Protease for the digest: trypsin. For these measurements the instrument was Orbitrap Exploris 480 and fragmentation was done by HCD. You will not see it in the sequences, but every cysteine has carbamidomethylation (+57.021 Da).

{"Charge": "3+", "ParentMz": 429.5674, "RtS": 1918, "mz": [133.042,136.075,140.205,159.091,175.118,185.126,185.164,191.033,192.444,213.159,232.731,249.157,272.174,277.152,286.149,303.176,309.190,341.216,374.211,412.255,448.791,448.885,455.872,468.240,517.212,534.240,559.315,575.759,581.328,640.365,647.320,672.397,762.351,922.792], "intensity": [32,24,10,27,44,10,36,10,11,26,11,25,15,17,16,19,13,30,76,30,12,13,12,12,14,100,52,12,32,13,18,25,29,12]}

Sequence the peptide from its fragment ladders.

The 3+ precursor ion, m/z 429.5674, has neutral mass 1285.680 Da.

y series, C-terminal end first, starting from the mass of water plus a proton (19.018):
y1 175.118: +156.100 = R
y2 303.176: +128.058 = Q
y3 374.211: +71.035 = A
y4 534.240: +160.029 = C(+57.02)
y5 647.320: +113.080 = L/I
y6 762.351: +115.031 = D
Beyond the last y ion, up to the whole peptide (MH+): 524.34 = a gap, left open

With a proton (1.007) as the starting point, the b ladder from the N-terminus reads:
b2 213.159: +212.152 = possibly L/I + V
b3 341.216: +128.057 = Q
b4 412.255: +71.039 = A
b6 640.365: +228.110 = possibly D + L/I, or E + V, or M + P

Given the precursor mass, the b ion at 412.255 and the y ion at 762.351 break bonds that are 113.09 apart: L/I

Partial sequence: [gap 212.152]QALDLCAQR. Any L could be I.

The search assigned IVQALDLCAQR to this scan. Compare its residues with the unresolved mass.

The gap of 212.152 is IV, calculated 212.152.
Whole peptide: calculated 1285.681 Da, measured 1285.680.

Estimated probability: 0.99
Labelled peaks: 133.042 -> imm C(cam), 175.118 -> y1, 185.126 -> internal-AL, 185.164 -> a2, 213.159 -> b2, 286.149 -> y2-NH3, 303.176 -> y2, 341.216 -> b3, 374.211 -> y3, 412.255 -> b4, 517.212 -> y4-NH3, 534.240 -> y4, 640.365 -> b6, 647.320 -> y5, 762.351 -> y6